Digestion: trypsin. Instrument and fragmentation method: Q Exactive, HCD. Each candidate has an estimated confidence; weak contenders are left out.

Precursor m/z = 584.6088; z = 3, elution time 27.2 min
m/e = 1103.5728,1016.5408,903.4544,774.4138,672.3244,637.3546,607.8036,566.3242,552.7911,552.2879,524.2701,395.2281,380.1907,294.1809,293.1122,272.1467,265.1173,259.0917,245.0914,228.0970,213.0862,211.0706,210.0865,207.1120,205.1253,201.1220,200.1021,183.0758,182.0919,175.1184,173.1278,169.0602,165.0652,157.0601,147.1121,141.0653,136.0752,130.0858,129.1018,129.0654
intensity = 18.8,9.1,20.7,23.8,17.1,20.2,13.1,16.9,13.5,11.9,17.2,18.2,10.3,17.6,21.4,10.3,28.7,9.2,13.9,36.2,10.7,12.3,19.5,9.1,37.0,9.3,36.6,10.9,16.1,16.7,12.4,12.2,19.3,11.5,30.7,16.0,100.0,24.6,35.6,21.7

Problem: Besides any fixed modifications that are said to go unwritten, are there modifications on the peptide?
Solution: Yes, modified as follows: acetylation on the N-terminus.

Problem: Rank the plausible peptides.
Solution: (+42.01)-NAYEESLEHLETFK
Match confidence: highly likely, 85%

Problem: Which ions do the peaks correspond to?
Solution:
imm Y	136.0752
a2	200.1021
b2	228.0970
y1-H2O	129.1018
y1	147.1121
internal YE-CO	265.1173
y1-NH3	130.0858
y6	774.4138
a1	129.0654
internal YE	293.1122
y7	903.4544
y5	637.3546
b2-H2O	210.0865
y9	1103.5728
y3	395.2281
y2	294.1809
y4	524.2701
y11-H2O²⁺	672.3244
y9²⁺ isotope	552.7911
y10-H2O²⁺	607.8036
internal SL-CO	173.1278
b2-NH3	211.0706
y9²⁺	552.2879
b1	157.0601
internal LEH	380.1907
internal SL	201.1220
internal EE	259.0917
y8	1016.5408

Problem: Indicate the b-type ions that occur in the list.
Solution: b1 and b2.

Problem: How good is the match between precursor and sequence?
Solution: Error -0.2 ppm vs. calculated m/z 584.6089.